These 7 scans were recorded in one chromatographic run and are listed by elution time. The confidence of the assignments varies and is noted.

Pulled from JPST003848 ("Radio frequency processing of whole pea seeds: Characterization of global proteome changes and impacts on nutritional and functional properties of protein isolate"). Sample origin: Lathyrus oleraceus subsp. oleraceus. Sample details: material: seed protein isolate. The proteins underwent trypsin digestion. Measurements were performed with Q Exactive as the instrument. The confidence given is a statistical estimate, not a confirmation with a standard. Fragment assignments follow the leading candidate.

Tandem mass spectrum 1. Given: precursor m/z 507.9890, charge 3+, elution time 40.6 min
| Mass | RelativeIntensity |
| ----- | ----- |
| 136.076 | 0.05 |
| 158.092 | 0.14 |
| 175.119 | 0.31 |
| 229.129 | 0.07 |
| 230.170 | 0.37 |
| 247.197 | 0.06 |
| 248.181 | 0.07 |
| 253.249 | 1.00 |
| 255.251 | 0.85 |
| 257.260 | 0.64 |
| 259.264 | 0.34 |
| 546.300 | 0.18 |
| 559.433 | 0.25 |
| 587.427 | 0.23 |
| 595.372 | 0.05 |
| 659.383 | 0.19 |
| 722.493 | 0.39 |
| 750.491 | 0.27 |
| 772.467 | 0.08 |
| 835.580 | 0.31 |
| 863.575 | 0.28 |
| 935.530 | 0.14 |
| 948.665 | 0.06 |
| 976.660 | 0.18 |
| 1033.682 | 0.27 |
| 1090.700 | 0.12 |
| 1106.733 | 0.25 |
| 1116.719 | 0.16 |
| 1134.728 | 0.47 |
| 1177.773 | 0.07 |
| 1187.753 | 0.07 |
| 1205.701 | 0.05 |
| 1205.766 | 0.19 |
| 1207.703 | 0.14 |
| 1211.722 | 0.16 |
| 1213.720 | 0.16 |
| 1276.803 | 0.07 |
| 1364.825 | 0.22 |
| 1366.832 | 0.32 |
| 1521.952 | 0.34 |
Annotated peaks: 175.119 is y1 +R, 546.300 is y6, 659.383 is y7 +L, 772.467 is y8 +L, 935.530 is y9 +Y, 587.427 is b1 +[TMT6plex]-K[TMT6plex], 750.491 is b2 +Y, 863.575 is b3 +L, 976.660 is b4 +L, 1033.682 is b5 +G, 1134.728 is b6 +T, 1205.766 is b7 +A, 1276.803 is b8 +A, 158.092 is y1-NH3, 229.129 is y2-NH3, 1116.719 is b6-H2O, 1187.753 is b7-H2O, 559.433 is a1, 722.493 is a2, 835.580 is a3, 948.665 is a4, 1106.733 is a6, 1177.773 is a7, 1521.952 is precursor, 136.076 is immonium Y, 230.170 is whole tag
Shortlist:
* [TMT6plex]-K[TMT6plex]YLLGTAAAR (0.99)
Formula: C64[13C]8H122N16[15N]2O17
Theoretical neutral mass: 1520.9444 Da
Protein match: argininosuccinate synthase (KIW84_054050, A0A9D4WWL8)
Protein's organism: Pisum sativum
Order not fixed by the main ion series: none

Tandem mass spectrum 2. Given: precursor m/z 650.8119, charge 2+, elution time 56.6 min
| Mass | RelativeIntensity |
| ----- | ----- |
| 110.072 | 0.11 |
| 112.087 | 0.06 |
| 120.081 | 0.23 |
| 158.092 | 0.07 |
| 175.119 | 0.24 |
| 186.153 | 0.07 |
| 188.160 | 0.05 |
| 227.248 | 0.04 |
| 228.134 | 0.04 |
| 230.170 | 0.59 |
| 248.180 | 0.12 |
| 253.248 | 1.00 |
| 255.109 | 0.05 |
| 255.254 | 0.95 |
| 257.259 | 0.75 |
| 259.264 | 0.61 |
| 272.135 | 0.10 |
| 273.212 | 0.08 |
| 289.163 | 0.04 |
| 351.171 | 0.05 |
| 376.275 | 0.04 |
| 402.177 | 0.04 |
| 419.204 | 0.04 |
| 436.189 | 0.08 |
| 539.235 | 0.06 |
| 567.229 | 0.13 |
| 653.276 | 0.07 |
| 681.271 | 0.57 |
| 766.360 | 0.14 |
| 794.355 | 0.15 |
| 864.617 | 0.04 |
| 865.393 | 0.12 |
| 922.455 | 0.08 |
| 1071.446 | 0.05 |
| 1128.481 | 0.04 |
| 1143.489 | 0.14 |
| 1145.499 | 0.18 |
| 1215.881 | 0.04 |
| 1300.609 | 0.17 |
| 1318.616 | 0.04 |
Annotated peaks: 175.119 is y1 +R, 289.163 is y2 +N, 922.455 is y8, 436.189 is b2 +[+229.1629]-C[+45.9877]G, 567.229 is b3 +M, 681.271 is b4 +N, 794.355 is b5 +L, 865.393 is b6 +A, 158.092 is y1-NH3, 272.135 is y2-NH3, 419.204 is y3-NH3, 351.171 is a1, 539.235 is a3, 653.276 is a4, 766.360 is a5, 1300.609 is precursor, 112.087 is immonium R-NH3, 120.081 is immonium F, 230.170 is whole tag
Shortlist:
* [+229.1629]-C[+45.9877]GMNLAFNR (0.90)

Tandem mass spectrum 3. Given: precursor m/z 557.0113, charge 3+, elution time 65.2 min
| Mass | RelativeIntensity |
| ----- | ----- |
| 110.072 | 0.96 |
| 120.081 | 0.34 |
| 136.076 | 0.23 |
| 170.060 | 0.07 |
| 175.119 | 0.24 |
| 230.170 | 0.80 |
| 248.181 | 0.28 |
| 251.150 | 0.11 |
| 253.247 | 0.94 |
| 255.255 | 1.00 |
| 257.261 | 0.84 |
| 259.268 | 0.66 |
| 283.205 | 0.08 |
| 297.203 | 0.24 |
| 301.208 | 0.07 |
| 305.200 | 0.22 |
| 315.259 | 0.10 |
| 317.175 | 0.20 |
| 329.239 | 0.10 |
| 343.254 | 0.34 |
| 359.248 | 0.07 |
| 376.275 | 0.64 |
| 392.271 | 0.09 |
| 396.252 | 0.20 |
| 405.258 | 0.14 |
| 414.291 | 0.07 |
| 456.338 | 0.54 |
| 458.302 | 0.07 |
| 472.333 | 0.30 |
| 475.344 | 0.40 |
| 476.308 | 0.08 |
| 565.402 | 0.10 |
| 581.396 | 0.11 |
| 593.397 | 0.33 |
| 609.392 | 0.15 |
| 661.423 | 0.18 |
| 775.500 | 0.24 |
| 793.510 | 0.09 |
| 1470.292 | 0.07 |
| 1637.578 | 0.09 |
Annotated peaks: 376.275 is y1 +K[TMT6plex], 475.344 is y2 +V, 661.423 is y3 +W, 343.254 is b1 +[TMT6plex]-L, 456.338 is b2 +L, 609.392 is b3 +H[Oxidation], 305.200 is b3^2, 405.258 is b5^2 +LS, 359.248 is y1-NH3, 396.252 is b5-H2O^2, 315.259 is a1, 581.396 is a3, 110.072 is immonium H, 230.170 is whole tag
Shortlist:
* [TMT6plex]-LLH[Oxidation]LSAQWVK[TMT6plex] (0.50)

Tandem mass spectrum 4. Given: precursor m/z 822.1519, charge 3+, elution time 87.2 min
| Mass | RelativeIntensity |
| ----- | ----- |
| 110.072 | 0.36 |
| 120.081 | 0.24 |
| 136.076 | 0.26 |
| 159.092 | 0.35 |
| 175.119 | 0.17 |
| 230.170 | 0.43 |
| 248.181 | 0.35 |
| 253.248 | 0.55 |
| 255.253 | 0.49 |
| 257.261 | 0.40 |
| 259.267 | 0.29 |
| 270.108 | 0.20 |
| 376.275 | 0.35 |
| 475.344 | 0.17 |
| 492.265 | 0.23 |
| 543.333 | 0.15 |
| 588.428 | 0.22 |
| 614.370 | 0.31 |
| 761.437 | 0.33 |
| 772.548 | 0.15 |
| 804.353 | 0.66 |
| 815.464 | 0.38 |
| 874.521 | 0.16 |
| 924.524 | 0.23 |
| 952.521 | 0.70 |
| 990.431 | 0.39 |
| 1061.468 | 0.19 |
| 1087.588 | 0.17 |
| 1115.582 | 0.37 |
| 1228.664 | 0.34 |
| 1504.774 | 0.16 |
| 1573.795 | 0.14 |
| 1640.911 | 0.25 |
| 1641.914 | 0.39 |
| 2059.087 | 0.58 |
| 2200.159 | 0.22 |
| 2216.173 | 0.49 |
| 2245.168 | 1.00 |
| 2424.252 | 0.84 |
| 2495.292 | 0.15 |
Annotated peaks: 376.275 is y1 +K[TMT6plex], 475.344 is y2 +V, 588.428 is y3 +L, 772.548 is y5 +AI, 815.464 is b5, 952.521 is b6 +H, 1115.582 is b7 +Y, 1228.664 is b8 +L, 1504.774 is b10 +FE, 1573.795 is b11-H2O, 924.524 is a6, 1087.588 is a7, 110.072 is immonium H, 120.081 is immonium F, 136.076 is immonium Y, 230.170 is whole tag
Shortlist:
* [TMT6plex]-NPIFNHYLFESVAILVK[TMT6plex] selected as M+2 (0.99)
Formula: C113[13C]8H186N24[15N]2O28
Theoretical neutral mass: 2461.4139 Da
Order not fixed by the main ion series: N1-N5, F9-E10, S11-V12, A13-I14

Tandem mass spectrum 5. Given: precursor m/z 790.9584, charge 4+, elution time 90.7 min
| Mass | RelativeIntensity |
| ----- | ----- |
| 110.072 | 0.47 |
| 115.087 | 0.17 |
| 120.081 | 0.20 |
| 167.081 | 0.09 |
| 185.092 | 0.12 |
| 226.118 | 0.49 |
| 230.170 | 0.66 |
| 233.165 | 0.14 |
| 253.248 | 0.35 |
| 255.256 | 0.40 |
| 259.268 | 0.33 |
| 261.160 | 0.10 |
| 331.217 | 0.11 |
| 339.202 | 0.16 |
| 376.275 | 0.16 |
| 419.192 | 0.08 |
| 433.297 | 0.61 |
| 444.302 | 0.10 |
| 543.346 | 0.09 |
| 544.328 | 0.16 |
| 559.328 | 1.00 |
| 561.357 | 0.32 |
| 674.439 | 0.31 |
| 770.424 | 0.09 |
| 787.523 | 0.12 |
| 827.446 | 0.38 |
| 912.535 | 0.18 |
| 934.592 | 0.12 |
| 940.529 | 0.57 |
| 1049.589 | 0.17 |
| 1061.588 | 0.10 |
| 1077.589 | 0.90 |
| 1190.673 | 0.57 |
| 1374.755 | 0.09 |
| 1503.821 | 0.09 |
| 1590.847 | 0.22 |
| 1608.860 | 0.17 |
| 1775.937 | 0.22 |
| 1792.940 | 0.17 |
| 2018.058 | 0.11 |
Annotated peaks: none made
Shortlist: no confident match

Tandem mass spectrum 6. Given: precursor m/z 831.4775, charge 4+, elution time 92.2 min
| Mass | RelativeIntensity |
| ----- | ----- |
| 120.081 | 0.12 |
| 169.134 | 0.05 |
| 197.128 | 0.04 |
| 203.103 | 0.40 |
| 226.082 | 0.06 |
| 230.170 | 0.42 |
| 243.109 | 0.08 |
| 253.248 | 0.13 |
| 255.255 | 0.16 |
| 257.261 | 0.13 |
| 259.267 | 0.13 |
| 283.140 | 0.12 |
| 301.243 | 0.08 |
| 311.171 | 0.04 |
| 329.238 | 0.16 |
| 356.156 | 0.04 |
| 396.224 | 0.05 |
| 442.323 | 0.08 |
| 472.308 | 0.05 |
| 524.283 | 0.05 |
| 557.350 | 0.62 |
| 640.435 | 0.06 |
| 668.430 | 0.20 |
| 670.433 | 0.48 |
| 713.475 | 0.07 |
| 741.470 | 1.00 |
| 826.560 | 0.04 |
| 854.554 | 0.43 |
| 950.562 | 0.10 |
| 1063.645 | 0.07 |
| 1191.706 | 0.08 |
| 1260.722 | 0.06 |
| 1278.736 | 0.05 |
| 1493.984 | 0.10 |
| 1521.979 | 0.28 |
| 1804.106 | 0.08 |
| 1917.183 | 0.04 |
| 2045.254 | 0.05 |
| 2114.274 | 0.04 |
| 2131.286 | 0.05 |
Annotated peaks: 203.103 is y2 +PS, 329.238 is b1 +[TMT6plex]-V, 442.323 is b2 +L, 557.350 is b3 +D, 670.433 is b4 +L, 741.470 is b5 +A, 854.554 is b6 +I, 1521.979 is b10, 1804.106 is b13 +PGQ, 1917.183 is b14 +L, 2045.254 is b15 +Q, 2114.274 is b16-H2O, 301.243 is a1, 713.475 is a5, 826.560 is a6, 1493.984 is a10, 169.134 is PV-CO internal, 197.128 is PV internal, 243.109 is QN internal, 283.140 is PGQ internal, 311.171 is PVN internal, 396.224 is PGQL internal, 472.308 is NK[TMT6plex] internal, 524.283 is PGQLQ internal, 668.430 is PVNK[TMT6plex] internal, 120.081 is immonium F, 230.170 is whole tag
Shortlist:
* [TMT6plex]-VLDLAIPVNK[TMT6plex]PGQLQSFLLSGTQNQPS (0.90)
Formula: C144[13C]8H250N36[15N]2O44
Theoretical neutral mass: 3321.8702 Da
Order not fixed by the main ion series: P7-K10, P11-Q13, S16-Q25, P26-S27

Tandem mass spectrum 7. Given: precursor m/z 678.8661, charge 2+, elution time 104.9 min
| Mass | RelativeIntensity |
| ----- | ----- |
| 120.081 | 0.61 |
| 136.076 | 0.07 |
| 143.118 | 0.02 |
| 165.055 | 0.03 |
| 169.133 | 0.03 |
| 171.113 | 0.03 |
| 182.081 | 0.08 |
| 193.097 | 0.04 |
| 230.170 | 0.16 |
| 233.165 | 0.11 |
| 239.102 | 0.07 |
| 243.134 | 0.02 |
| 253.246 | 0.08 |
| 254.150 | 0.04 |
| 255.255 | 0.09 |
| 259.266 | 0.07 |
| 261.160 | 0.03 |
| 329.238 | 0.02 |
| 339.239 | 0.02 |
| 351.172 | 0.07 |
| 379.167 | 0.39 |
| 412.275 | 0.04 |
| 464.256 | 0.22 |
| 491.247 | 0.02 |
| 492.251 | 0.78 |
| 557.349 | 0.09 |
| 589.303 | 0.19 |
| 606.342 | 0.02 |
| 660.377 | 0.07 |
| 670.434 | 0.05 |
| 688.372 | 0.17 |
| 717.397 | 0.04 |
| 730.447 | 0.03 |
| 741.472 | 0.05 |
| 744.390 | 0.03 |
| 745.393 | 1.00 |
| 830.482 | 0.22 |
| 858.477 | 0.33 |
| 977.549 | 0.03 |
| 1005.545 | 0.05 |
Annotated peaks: 182.081 is y1 +Y, 239.102 is y2 +G, 379.167 is b1 +[+229.1629]-C[+45.9877], 492.251 is b2 +I, 589.303 is b3 +P, 688.372 is b4 +V, 745.393 is b5 +G, 858.477 is b6 +L, 1005.545 is b7 +F, 351.172 is a1, 464.256 is a2, 660.377 is a4, 717.397 is a5, 830.482 is a6, 977.549 is a7, 143.118 is GL-CO internal, 171.113 is GL internal, 233.165 is LF-CO internal, 254.150 is PVG internal, 261.160 is LF internal, 120.081 is immonium F, 136.076 is immonium Y, 230.170 is whole tag
Shortlist:
* [+229.1629]-C[+45.9877]IPVGLFIGY (0.90)